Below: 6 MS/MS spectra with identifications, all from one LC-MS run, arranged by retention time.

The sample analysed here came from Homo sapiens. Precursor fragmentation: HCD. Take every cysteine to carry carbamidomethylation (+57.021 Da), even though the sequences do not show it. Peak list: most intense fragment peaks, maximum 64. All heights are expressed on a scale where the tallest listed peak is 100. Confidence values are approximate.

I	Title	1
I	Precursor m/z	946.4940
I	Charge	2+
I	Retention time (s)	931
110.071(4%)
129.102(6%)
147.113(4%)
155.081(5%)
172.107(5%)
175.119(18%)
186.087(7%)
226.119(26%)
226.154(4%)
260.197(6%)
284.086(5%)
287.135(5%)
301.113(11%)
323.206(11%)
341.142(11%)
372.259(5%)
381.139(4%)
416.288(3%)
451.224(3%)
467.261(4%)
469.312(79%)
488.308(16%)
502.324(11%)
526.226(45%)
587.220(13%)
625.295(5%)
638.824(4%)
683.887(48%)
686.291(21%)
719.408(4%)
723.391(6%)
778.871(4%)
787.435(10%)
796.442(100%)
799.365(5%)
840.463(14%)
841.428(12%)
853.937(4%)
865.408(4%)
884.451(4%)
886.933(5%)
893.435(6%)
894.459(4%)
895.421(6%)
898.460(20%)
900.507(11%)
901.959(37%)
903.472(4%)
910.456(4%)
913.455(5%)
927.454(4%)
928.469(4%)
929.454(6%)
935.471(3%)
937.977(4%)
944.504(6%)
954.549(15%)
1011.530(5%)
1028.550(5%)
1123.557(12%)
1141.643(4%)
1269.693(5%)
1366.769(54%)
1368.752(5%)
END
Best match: GQDPGAPQLQSESKPPKK (confident, 99%)
Bonds covered: 9 of 17 | Protein's organism: Homo sapiens | Measured neutral mass: 1890.973 Da
Ion assignments:
y1-H2O 129.10
y1 147.11
internal PG 155.08
b2 186.09
internal PQ 226.12
internal KP 226.15
b3-NH3 284.09
b3 301.11
internal KPP 323.21
internal QDP 341.14
y3 372.26
b4-NH3 381.14
internal PQLQ 467.26
y4 469.31
b6 526.23
y12++ 683.89
y13++ 719.41
y15-H2O++ 787.44
y15++ 796.44
y8 900.51
p-NH3++ 937.98
y10 1141.64
y12 1366.77

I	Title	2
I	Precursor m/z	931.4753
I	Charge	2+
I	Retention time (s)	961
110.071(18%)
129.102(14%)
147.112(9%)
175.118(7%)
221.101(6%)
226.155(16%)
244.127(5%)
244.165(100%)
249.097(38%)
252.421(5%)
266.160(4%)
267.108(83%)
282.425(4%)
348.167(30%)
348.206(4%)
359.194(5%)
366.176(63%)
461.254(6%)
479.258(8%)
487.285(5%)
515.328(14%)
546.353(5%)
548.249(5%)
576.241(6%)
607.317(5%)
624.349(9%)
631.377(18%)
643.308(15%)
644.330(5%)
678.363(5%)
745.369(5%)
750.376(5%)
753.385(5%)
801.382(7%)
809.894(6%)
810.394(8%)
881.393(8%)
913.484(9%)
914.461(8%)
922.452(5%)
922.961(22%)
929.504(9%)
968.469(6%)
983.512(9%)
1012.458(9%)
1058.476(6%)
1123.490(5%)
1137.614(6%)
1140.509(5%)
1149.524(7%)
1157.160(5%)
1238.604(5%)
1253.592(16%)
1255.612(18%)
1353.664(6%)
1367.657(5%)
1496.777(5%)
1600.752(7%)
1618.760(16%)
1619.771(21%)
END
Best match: EHVLQSSLSQEHKDPK (confident, 99%)
Bonds covered: 11 of 15 | Protein's organism: Homo sapiens | Measured neutral mass: 1860.936 Da
Ion assignments:
immonium H 110.07
y1-H2O 129.10
y1 147.11
y2-H2O 226.16
internal KD 244.13
y2 244.17
b2-H2O 249.10
internal HK 266.16
b2 267.11
b3-H2O 348.17
y3 359.19
b3 366.18
b4-H2O 461.25
b4 479.26
y4 487.29
b5 607.32
y5 624.35
y6 753.39
b14-NH3++ 801.38
b14++ 809.89
b14++ M+1 810.39
p-H2O++ 922.45
p-NH3++ 922.96
y8 968.47
b11 1238.60
y11 1255.61
y13 1496.78
b14-H2O 1600.75
b14 1618.76
b14 M+1 1619.77

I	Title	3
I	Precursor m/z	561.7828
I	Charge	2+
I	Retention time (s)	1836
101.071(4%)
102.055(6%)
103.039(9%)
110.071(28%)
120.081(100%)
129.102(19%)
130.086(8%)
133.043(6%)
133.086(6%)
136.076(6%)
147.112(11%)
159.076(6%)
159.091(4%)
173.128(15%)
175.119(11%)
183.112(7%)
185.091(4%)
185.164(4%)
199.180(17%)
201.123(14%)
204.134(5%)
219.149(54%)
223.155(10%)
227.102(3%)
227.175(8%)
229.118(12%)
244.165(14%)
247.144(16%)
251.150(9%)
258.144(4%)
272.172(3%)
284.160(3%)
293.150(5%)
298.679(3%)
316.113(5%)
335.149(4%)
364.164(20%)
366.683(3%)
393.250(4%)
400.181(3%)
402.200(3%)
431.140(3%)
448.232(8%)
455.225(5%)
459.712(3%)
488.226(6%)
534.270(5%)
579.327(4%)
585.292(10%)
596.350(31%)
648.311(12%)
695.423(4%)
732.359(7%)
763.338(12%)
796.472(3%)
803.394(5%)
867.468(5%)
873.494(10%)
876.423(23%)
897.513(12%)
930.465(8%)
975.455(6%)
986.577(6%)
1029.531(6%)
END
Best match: FVLDNGLCGK (confident, 99%)
Bonds covered: 7 of 9 | Protein's organism: Homo sapiens | Measured neutral mass: 1121.551 Da
Ion assignments:
immonium F 120.08
y1-H2O 129.10
y1-NH3 130.09
immonium C(cam) 133.04
y1 147.11
y2 204.13
a2 219.15
b2 247.14
y3 364.16
internal LDNG 400.18
y5 534.27
y6 648.31
y7 763.34
y8 876.42

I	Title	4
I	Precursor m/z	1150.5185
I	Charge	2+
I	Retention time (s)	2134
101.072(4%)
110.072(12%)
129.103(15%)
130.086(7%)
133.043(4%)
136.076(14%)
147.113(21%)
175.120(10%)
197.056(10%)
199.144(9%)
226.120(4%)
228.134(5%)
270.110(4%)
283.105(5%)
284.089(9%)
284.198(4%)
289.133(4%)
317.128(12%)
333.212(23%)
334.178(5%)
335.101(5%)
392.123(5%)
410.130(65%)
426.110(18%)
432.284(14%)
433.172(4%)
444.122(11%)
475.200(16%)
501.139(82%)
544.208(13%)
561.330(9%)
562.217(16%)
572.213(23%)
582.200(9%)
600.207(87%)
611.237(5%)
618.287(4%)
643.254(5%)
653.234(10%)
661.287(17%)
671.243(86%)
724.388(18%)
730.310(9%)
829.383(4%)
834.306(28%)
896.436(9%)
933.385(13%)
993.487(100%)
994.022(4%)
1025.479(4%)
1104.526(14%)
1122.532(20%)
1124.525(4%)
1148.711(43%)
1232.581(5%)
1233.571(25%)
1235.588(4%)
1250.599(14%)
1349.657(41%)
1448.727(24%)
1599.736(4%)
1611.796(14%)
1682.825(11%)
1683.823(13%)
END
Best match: (+42.01)-DGSCGVAYVVQEPGDYEVSVK (confident, 99%)
Bonds covered: 13 of 20 | Protein's organism: Homo sapiens | Measured neutral mass: 2299.022 Da
Ion assignments:
immonium Q 101.07
y1-H2O 129.10
y1-NH3 130.09
immonium C(cam) 133.04
immonium Y 136.08
y1 147.11
b2-H2O 197.06
internal VV 199.14
internal VQ 228.13
internal PGD 270.11
b3-H2O 284.09
internal CGV 317.13
y3 333.21
internal VAY 334.18
y4 432.28
internal PGDY 433.17
b4-H2O 444.12
b5-H2O 501.14
y5 561.33
internal PGDYE 562.22
b6-H2O 600.21
internal PGDYEV 661.29
b7-H2O 671.24
y6 724.39
b8-H2O 834.31
y8 896.44
b9-H2O 933.39
y9 993.49
y10-H2O 1104.53
y10 1122.53
y11-H2O 1232.58
y11-NH3 1233.57
y11 1250.60
y12 1349.66
y13 1448.73
y14 1611.80
y15 1682.83
y15 M+1 1683.82

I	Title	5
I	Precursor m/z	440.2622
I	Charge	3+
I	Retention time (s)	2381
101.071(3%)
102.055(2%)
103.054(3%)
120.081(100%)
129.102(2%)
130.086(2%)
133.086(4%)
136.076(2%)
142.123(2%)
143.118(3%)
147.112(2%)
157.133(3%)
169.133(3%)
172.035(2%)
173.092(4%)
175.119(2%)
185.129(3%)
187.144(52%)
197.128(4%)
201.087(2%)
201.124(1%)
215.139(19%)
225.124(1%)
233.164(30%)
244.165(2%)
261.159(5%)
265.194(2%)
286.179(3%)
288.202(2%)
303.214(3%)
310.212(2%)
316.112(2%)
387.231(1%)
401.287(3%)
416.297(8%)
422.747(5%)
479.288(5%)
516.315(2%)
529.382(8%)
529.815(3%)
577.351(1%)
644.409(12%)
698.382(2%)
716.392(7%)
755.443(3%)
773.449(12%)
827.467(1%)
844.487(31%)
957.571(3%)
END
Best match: FLTLAEDILRK (confident, 99%)
Bonds covered: 9 of 10 | Protein's organism: Homo sapiens | Measured neutral mass: 1317.765 Da
Ion assignments:
immonium E 102.06
immonium F 120.08
y1-H2O 129.10
y1-NH3 130.09
y1 147.11
internal LA-CO 157.13
internal AE-CO 173.09
internal LA 185.13
internal LT-CO 187.14
internal LT-H2O 197.13
internal AE 201.09
internal LT 215.14
a2 233.16
b2 261.16
y4++ 265.19
y2 303.21
internal AED 316.11
y6++ 387.23
y3 416.30
y7++ 422.75
y8++ 479.29
y4 529.38
y9++ 529.82
y10-H2O++ 577.35
y5 644.41
y6-H2O 755.44
y6 773.45
y7-NH3 827.47
y7 844.49
y8 957.57

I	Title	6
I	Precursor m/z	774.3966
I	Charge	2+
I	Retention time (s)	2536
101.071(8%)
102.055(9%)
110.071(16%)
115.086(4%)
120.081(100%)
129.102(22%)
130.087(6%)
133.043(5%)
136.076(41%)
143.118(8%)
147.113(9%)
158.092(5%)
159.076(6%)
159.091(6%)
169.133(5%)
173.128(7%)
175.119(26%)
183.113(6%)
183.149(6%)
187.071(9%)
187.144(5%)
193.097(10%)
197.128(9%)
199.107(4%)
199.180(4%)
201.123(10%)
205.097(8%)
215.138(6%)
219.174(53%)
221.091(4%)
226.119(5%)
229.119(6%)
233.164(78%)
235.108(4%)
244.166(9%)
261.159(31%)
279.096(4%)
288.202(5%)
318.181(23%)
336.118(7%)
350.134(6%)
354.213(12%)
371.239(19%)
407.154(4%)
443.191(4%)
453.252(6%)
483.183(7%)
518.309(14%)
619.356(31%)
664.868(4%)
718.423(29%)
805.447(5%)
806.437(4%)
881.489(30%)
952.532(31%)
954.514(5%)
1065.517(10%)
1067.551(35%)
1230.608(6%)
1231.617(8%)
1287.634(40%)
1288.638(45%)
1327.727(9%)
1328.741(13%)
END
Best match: LFGYDAYVTFPVR (confident, 99%)
Bonds covered: 10 of 12 | Protein's organism: Homo sapiens | Measured neutral mass: 1546.779 Da
Ion assignments:
immonium F 120.08
immonium Y 136.08
y1-NH3 158.09
internal DA-CO 159.08
internal PV-CO 169.13
internal VT-CO 173.13
y1 175.12
internal VT-H2O 183.11
internal DA 187.07
internal GY-CO 193.10
internal PV 197.13
internal VT 201.12
internal FG 205.10
internal GY 221.09
a2 233.16
internal AY 235.11
b2 261.16
internal YD 279.10
b3 318.18
internal GYD 336.12
internal YDA 350.13
y3-NH3 354.21
y3 371.24
internal GYDA 407.15
internal FGYD 483.18
y4 518.31
y5 619.36
y6 718.42
y7 881.49
y8 952.53
y9 1067.55
y10 1230.61
y10 M+1 1231.62
y11 1287.63
y11 M+1 1288.64